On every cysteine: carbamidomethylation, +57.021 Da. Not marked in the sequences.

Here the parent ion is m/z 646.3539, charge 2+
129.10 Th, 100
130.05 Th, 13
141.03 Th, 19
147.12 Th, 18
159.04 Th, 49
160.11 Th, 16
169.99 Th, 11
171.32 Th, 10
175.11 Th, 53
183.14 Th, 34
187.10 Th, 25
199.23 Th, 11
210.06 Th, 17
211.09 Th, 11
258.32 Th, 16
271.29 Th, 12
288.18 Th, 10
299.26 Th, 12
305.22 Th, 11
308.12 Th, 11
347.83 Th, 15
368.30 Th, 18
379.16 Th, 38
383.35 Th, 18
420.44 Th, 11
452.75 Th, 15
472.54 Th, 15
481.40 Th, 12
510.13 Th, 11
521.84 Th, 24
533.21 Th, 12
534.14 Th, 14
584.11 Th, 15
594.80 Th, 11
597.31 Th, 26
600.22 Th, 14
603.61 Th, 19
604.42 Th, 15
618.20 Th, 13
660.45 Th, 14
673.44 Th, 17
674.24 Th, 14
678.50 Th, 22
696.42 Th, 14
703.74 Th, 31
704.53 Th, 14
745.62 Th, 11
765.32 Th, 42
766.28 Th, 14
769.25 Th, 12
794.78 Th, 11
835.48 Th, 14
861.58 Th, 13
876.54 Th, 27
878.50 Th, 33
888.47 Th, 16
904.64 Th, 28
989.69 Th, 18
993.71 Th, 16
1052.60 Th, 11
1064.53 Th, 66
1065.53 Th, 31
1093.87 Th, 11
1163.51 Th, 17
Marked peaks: 175.11 [y1 +R], 379.16 [y3 +FG], 765.32 [y7], 383.35 [y7^2+], 878.50 [y8 +L], 1064.53 [y10 +AD], 1163.51 [y11 +V], 299.26 [b3 +KVA], 210.06 [b2-H2O], 597.31 [b6-NH3], 271.29 [a3], 766.28 [y7 isotope], 1065.53 [y10 isotope]
Top hit: KVADLSLADFGR (near certain, 99%)
Monoisotopic mass: 1290.6932 Da | Precursor mass error: +0.0 ppm | Bond coverage: 7 of 11 | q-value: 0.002 | Taxon: Mycolicibacterium smegmatis | Precursor neutral mass: 1290.693 Da | Peptide ends: one end was not made by the enzyme

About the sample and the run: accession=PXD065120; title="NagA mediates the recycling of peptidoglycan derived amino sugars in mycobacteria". The sample under study is from Mycolicibacterium smegmatis. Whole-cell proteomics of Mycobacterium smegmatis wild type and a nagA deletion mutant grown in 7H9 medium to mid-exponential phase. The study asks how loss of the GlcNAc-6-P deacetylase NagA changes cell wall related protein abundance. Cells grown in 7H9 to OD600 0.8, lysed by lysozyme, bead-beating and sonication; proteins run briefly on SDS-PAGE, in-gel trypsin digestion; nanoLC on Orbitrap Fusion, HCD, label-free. Sample conditions: material: whole cells; medium: Middlebrook 7H9; time: mid-exponential phase (OD600 0.8); genotype: wild type. The enzyme used for digestion was trypsin. The instrument used was Orbitrap Fusion. Low-resolution MS/MS; allow 0.5 m/z on fragment masses.